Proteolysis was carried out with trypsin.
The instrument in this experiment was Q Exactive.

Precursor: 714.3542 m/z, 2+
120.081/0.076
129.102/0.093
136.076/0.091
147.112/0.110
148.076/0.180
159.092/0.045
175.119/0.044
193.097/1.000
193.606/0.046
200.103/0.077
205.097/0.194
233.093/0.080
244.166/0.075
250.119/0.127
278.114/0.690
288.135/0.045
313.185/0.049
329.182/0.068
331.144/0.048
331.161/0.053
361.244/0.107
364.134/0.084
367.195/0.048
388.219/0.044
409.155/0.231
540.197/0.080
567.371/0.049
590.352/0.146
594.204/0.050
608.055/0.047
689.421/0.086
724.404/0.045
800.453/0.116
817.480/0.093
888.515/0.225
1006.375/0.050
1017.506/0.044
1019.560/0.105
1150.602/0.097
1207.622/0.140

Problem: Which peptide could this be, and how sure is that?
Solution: [+57.0215]-YGMMAQVTQTLK, probability 85%

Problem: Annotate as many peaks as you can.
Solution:
129.102  y1-H2O
136.076  Y immonium
147.112  y1
193.097  a1
200.103  internal-AQ
250.119  a2
278.114  b2
329.182  internal-QVT
331.144  internal-MAQ
331.161  internal-TQT
361.244  y3
409.155  b3
540.197  b4
590.352  y5
689.421  y6
800.453  y7-NH3
817.480  y7
888.515  y8
1019.560  y9
1150.602  y10
1207.622  y11

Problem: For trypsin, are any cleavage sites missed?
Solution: Missed sites: 0.

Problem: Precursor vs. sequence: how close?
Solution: By calculation the m/z is 714.3547, which means an error of -0.7 ppm.

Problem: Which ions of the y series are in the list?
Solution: y1, y3, y5, y6, y7, y8, y9, y10 and y11.